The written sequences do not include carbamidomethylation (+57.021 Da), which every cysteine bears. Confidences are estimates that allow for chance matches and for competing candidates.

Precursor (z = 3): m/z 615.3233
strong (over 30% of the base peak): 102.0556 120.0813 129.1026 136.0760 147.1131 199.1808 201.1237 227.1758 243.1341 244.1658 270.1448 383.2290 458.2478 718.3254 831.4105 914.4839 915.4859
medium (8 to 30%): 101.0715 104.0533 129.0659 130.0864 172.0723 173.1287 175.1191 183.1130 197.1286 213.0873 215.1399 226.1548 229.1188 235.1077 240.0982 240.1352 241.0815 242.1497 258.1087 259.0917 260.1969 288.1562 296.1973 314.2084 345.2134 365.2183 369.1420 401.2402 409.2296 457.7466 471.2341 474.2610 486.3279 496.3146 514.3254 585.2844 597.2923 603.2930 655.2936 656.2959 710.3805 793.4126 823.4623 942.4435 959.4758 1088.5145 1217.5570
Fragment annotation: 147.1131 is y1; 244.1658 is y2; 345.2134 is y3; 474.2610 is y4; 718.3254 is y6; 831.4105 is y7; 959.4758 is y8; 1088.5145 is y9; 1217.5570 is y10; 227.1758 is b2; 314.2084 is b3; 401.2402 is b4; 514.3254 is b5; 129.1026 is y1-H2O; 130.0864 is y1-NH3; 226.1548 is y2-H2O; 229.1188 is y4-NH3²⁺; 585.2844 is y5-H2O; 942.4435 is y8-NH3; 471.2341 is y8-H2O²⁺; 296.1973 is b3-H2O; 383.2290 is b4-H2O; 496.3146 is b5-H2O; 199.1808 is a2; 486.3279 is a5; 173.1287 is int(LS-CO); 183.1130 is int(LS-H2O); 201.1237 is int(LS); 215.1399 is int(LE-CO); 240.0982 is int(EQ-H2O); 241.0815 is int(EE-H2O); 242.1497 is int(QL); 243.1341 is int(LE); 258.1087 is int(EQ); 259.0917 is int(EE); 270.1448 is int(LSS-H2O); 288.1562 is int(LSS); 101.0715 is immonium Q; 102.0556 is immonium E
Possible identities:
#1 LLSSILEEQLDEETPK	0.99
PTMs: none | Calculated mass: 1842.9462 Da | Mass error: +1.0 ppm | Matched intensity: 67% | Protein match: Sacsin (SACS, Q9NZJ4)

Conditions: The biological material was derived from Homo sapiens. Recorded for this sample: material: cell line; strain: TOV112D. The protease used was trypsin. The spectra were recorded with HCD fragmentation.